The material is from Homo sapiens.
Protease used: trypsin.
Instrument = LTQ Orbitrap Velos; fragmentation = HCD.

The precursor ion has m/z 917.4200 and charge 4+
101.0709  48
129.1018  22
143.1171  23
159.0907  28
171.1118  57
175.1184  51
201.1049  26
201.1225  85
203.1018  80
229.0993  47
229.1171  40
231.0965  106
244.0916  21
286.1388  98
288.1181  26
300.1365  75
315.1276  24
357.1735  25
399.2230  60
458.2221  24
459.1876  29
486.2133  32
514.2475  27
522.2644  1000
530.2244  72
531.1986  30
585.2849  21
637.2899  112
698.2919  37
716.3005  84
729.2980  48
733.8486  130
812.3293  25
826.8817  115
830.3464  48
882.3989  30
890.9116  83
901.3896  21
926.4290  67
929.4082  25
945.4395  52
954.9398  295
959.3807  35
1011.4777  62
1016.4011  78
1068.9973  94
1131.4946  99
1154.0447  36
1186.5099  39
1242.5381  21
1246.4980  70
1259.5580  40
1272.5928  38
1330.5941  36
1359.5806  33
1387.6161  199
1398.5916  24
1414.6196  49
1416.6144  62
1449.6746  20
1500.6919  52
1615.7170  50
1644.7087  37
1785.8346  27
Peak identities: 175.1184 -> y1, 522.2644 -> y4, 637.2899 -> y5, 733.8486 -> y12 2+, 826.8817 -> y14 2+, 890.9116 -> y15 2+, 926.4290 -> y16 2+, 954.9398 -> y17 2+, 1011.4777 -> y18 2+, 1068.9973 -> y19 2+, 1154.0447 -> y21 2+, 231.0965 -> b2, 459.1876 -> b4, 530.2244 -> b5, 716.3005 -> b6, 830.3464 -> b7, 959.3807 -> b8, 1246.4980 -> b11, 1359.5806 -> b12, 1416.6144 -> b13, 1644.7087 -> b15, 1449.6746 -> y12-NH3, 882.3989 -> y15-NH3 2+, 698.2919 -> b6-H2O, 812.3293 -> b7-H2O, 1398.5916 -> b13-H2O, 203.1018 -> a2, 143.1171 -> int(LG-CO), 171.1118 -> int(LG), 201.1049 -> int(PM-CO), 201.1225 -> int(DL-CO), 229.0993 -> int(PM), 229.1171 -> int(DL), 244.0916 -> int(NE), 286.1388 -> int(DLG), 288.1181 -> int(TAD), 300.1365 -> int(PMA), 315.1276 -> int(QGE), 357.1735 -> int(ADLG), 399.2230 -> int(DLGL), 486.2133 -> int(PMAW), 729.2980 -> int(PMAWNE), 101.0709 -> imm. Q, 159.0907 -> imm. W
Assignment: TEPMAWNETADLGLDIGAQGEPLGYRQDDPSYR as its M+1 isotope (90%)
Modified residues: none; Intensity explained: 79%; Bond coverage: 19 of 32; Protein: Catenin beta-1 (CTNNB1, P35222); Order not fixed by the main ion series: T1-E2, P3-M4, T9-D11, G20-E21, P22-D28, P30-Y32